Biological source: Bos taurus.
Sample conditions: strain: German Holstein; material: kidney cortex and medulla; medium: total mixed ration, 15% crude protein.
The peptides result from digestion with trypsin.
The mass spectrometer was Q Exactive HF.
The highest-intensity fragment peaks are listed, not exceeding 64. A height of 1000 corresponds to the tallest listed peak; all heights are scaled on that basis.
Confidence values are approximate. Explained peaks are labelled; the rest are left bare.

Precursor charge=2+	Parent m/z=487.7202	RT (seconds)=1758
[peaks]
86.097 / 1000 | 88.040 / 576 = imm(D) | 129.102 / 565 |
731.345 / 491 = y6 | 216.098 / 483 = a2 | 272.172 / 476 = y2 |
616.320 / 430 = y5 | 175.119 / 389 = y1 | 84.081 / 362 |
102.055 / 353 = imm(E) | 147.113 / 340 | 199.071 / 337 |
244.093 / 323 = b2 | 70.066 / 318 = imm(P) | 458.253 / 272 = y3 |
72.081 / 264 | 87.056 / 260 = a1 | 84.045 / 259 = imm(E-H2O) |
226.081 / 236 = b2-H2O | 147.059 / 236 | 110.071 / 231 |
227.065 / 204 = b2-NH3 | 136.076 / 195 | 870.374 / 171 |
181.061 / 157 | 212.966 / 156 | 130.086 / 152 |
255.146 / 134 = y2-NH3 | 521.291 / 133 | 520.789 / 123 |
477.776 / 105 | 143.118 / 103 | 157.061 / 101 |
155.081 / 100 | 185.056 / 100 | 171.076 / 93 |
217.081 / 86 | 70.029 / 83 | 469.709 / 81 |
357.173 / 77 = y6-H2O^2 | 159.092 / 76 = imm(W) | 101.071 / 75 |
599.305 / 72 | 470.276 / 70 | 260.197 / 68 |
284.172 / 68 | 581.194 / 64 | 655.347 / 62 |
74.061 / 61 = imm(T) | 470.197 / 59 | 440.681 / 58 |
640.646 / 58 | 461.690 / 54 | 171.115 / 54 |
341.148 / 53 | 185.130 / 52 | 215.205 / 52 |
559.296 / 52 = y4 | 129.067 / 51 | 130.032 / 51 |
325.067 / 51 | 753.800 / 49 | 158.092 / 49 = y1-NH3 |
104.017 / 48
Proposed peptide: NEDGTWPR
Est. probability: 99%
Mods: none
Theoretical neutral mass: 973.4254 Da
Precursor error: +0.5 ppm
Share of listed intensity explained: 46%
Bonds covered: 6 of 7
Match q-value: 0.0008
Precursor neutral mass: 973.426 Da